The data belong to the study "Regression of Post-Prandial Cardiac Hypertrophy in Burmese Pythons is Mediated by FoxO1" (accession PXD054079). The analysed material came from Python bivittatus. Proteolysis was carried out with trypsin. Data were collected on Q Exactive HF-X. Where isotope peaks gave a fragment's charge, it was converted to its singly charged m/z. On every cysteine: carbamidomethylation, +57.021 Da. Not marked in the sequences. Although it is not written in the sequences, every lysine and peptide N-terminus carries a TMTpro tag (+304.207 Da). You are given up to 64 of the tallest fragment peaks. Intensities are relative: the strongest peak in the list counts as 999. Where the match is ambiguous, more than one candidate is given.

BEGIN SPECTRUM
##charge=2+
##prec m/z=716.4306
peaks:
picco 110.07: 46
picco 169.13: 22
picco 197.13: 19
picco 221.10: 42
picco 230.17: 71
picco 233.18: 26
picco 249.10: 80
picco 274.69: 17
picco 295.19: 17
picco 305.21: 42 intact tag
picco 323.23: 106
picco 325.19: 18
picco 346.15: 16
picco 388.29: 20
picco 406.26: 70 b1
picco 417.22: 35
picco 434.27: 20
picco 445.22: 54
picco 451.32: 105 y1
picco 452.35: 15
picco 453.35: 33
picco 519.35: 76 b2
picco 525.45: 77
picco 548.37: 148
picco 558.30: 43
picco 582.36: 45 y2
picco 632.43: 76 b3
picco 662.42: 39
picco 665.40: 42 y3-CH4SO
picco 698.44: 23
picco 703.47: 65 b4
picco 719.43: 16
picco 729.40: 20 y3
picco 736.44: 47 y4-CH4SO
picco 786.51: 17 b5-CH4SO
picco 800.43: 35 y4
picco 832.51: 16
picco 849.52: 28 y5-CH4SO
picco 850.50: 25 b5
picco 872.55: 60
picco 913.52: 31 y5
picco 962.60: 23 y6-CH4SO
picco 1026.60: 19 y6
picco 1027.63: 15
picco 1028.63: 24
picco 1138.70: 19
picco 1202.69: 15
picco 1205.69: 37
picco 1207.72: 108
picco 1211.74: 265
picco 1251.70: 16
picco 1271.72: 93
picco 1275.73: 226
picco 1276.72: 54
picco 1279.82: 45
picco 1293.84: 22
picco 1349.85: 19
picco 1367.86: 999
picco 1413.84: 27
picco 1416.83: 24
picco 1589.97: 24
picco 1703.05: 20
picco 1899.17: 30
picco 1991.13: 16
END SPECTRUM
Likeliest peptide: TILAM[+15.9949]MK
Match probability: 90%
Modifications: oxidation on M5; Backbone bonds with an ion: 6 of 6; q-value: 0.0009; Protein match: Annexin (ANXA11, A0A9F5MTK6); Location: 294-300; Observed mass: 1430.847 Da; Residues whose order the peaks leave open: none